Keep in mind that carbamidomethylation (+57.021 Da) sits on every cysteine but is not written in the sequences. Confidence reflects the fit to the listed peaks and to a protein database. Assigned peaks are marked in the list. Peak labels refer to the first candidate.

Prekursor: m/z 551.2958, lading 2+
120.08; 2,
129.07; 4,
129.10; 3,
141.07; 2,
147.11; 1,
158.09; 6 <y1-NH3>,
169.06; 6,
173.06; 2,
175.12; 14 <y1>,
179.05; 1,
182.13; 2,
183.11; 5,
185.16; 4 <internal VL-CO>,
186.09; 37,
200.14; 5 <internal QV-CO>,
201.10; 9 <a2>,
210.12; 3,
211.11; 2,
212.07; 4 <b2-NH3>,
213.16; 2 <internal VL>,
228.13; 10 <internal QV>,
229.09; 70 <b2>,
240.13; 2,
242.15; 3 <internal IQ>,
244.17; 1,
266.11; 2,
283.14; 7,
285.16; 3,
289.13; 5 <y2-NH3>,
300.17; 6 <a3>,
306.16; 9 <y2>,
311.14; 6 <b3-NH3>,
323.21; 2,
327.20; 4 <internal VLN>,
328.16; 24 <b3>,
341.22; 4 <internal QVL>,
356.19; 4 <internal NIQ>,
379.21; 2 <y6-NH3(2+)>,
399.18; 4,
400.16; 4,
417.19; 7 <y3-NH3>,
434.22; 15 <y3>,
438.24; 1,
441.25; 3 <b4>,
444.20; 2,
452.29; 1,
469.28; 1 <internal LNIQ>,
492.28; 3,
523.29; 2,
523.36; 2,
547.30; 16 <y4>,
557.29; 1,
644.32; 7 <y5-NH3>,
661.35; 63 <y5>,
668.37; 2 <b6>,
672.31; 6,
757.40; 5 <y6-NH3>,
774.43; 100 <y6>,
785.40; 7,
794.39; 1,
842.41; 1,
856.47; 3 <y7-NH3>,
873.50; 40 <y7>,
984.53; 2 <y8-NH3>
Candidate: (+43.01)-GQVLNIQMR (prob. 99%)
Formula: C45H80N16O14S
Error: +0.9 ppm
Protein match: Lupus La protein (SSB, P05455)
Protein positions: 135-143
Organism: Homo sapiens
Measured neutral mass: 1100.577 Da
Residues whose order the peaks leave open: G1-Q2

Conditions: The sample was prepared from Homo sapiens. Experimental condition: clinical group: histologically normal; time: adult; material: CD4+ T cells; extract: basic reversed-phase peptide fractionation; method: basic reversed-phase fractionation, LTQ Orbitrap Elite; fraction: 11. The protease here was trypsin. Tandem mass spectra were obtained by HCD.